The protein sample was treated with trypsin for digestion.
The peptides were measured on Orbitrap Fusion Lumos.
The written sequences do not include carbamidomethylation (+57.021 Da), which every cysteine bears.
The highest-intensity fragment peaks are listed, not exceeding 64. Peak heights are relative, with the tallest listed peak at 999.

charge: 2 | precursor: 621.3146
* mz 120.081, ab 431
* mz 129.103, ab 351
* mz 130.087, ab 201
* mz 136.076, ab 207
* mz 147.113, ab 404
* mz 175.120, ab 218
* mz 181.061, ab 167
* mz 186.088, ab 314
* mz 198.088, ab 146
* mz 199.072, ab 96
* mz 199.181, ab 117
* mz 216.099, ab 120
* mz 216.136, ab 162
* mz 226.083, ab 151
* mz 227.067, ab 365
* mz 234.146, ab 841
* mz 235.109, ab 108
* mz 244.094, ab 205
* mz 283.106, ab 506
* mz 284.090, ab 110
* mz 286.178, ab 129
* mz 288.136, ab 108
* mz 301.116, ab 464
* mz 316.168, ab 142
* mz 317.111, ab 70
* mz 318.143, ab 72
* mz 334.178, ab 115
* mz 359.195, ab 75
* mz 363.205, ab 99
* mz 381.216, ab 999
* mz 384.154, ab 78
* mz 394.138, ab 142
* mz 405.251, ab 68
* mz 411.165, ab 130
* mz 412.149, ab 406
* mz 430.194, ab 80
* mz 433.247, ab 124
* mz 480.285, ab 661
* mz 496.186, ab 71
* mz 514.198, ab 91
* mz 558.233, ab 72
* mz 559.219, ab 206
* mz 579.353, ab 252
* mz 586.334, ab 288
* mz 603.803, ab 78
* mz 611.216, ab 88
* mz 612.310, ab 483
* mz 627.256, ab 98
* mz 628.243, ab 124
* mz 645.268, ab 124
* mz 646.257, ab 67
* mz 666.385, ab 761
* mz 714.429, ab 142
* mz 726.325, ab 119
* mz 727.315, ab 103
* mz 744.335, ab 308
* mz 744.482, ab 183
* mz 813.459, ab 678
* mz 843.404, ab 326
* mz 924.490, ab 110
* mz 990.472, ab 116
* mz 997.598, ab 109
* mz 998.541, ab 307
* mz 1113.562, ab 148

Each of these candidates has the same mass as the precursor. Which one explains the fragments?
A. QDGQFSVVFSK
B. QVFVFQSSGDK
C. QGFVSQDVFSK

Option A. Matched b and y ions stand at 11 for A, 2 for B and 6 for C.

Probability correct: 99%
Fragment matches: 147.113: y1, 234.146: y2, 381.216: y3, 480.285: y4, 579.353: y5, 666.385: y6, 813.459: y7, 998.541: y9, 1113.562: y10, 244.094: b2, 301.116: b3, 129.103: y1-H2O, 130.087: y1-NH3, 216.136: y2-H2O, 363.205: y3-H2O, 924.490: y8-NH3, 226.083: b2-H2O, 227.067: b2-NH3, 283.106: b3-H2O, 284.090: b3-NH3, 411.165: b4-H2O, 412.149: b4-NH3, 558.233: b5-H2O, 559.219: b5-NH3, 645.268: b6-H2O, 744.335: b7-H2O, 843.404: b8-H2O, 990.472: b9-H2O, 216.099: a2, 612.310: parent-H2O 2+, 186.088: int(GQ), 235.109: int(FS), 286.178: int(SVV), 316.168: int(FSV-H2O), 334.178: int(FSV), 433.247: int(FSVV), 120.081: F immonium